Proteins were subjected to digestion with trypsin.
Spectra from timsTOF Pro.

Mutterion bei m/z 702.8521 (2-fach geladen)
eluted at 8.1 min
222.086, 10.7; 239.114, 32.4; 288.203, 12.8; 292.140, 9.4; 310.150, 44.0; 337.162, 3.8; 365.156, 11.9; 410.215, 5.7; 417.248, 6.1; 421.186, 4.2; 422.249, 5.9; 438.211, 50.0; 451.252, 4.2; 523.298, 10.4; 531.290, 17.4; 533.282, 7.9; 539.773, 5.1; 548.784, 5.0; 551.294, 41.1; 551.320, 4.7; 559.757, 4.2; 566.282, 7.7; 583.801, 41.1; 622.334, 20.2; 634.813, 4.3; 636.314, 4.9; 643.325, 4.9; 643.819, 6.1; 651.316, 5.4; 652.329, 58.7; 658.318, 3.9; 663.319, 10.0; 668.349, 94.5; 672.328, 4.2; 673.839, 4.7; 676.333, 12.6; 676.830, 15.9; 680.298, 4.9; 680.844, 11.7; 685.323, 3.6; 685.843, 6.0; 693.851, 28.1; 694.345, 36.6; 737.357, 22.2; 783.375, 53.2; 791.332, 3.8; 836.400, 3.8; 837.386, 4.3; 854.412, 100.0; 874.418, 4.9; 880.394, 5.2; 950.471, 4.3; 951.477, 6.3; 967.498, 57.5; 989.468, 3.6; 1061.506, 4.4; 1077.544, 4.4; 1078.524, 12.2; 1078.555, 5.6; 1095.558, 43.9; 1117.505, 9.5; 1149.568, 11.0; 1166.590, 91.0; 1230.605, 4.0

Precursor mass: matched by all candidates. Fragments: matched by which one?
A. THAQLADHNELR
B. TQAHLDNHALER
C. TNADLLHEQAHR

It is A, THAQLADHNELR.

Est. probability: 0.99
Interpreted peaks: 288.203 y2; 417.248 y3; 531.290 y4; 668.349 y5; 783.375 y6; 854.412 y7; 967.498 y8; 1095.558 y9; 1166.590 y10; 583.801 y10 2+; 652.329 y11 2+; 239.114 b2; 310.150 b3; 438.211 b4; 551.294 b5; 622.334 b6; 737.357 b7; 874.418 b8; 1117.505 b10; 651.316 y5-NH3; 836.400 y7-H2O; 837.386 y7-NH3; 950.471 y8-NH3; 1077.544 y9-H2O; 1078.524 y9-NH3; 539.773 y9-NH3 2+; 1149.568 y10-NH3; 643.325 y11-H2O 2+; 643.819 y11-NH3 2+; 292.140 b3-H2O; 421.186 b4-NH3; 533.282 b5-H2O; 410.215 a4; 523.298 a5; 693.851 p-H2O 2+; 694.345 p-NH3 2+; 337.162 HAQ internal; 1078.555 y9-H2O isotope